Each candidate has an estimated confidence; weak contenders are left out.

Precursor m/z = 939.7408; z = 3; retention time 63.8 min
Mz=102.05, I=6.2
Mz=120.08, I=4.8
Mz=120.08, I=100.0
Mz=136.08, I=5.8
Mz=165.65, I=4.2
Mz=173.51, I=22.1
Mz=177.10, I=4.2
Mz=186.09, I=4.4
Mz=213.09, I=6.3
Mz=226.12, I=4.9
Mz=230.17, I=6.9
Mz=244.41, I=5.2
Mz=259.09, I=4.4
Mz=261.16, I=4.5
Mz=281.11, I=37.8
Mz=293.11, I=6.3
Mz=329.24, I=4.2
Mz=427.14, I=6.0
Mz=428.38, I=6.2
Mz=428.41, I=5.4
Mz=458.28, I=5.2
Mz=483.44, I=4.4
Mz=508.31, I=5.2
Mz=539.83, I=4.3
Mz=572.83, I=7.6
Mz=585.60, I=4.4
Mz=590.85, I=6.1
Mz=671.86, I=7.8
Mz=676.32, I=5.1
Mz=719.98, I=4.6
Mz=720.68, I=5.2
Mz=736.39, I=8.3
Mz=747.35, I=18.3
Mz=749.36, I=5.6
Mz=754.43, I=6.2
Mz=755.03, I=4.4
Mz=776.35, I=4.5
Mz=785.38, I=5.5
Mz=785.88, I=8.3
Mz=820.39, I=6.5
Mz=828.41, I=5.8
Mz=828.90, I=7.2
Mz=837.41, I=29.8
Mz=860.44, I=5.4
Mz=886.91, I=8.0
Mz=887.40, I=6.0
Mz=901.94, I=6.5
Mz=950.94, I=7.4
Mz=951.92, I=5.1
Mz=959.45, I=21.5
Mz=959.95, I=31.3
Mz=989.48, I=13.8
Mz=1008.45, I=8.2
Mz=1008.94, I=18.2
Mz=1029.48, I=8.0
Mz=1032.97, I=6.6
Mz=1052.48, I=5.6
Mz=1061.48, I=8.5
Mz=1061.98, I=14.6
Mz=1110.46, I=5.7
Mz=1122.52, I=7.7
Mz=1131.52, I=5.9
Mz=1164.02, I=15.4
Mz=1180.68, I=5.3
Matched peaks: 102.05 -> Imm-E; 120.08 -> Imm-F; 230.17 -> tag ion; 259.09 -> internal-EE; 261.16 -> internal-LF; 281.11 -> y2; 329.24 -> b1; 458.28 -> b2; 508.31 -> b5²⁺; 572.83 -> b6²⁺; 671.86 -> b8-H3PO4²⁺; 736.39 -> b9-H3PO4²⁺; 785.38 -> b9²⁺; 785.88 -> b9²⁺ 13C; 820.39 -> b10-NH3²⁺; 828.90 -> b10²⁺; 837.41 -> b11-H3PO4²⁺; 901.94 -> b12-H3PO4²⁺; 950.94 -> b12²⁺; 959.45 -> b13-H3PO4²⁺; 1008.45 -> b13²⁺; 1032.97 -> b14-H3PO4²⁺; 1061.48 -> b15-H3PO4²⁺; 1061.98 -> b15-H3PO4²⁺ 13C; 1110.46 -> b15²⁺
Rank 1: [TMT6plex]-VEAK[TMT6plex]EES[Phospho]EESDEDM[Oxidation]GFGLFD
Confidence: 99%
Modifications: a TMT 6/10/11-plex tag on the N-terminus, a TMT 6/10/11-plex tag on K4, phosphorylation on S7 and oxidation on M14
Formula: C111[13C]8H180N23[15N]2O49PS
Calculated monoisotopic mass: 2816.2029 Da
Cleavages seen: 10 of 19
Stretches of unproven order: A3-E5, S7-E9, D11-E12, M14-G15, F16-L18, F19-D20

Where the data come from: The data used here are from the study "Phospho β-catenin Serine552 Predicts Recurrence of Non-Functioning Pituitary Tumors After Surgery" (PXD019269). Sample source (organism): Homo sapiens. Experimental condition: material: pituitary tumour tissue; clinical group: non-functioning pituitary tumour; extract: TiO2 phosphopeptide enrichment; tmt channels: non-invasive/non-recurrent (126), invasive (127, 129), recurrent (130); fraction: bRPLC fraction 9. The digest was prepared with trypsin. Mass spectrometer LTQ Orbitrap, fragmentation HCD.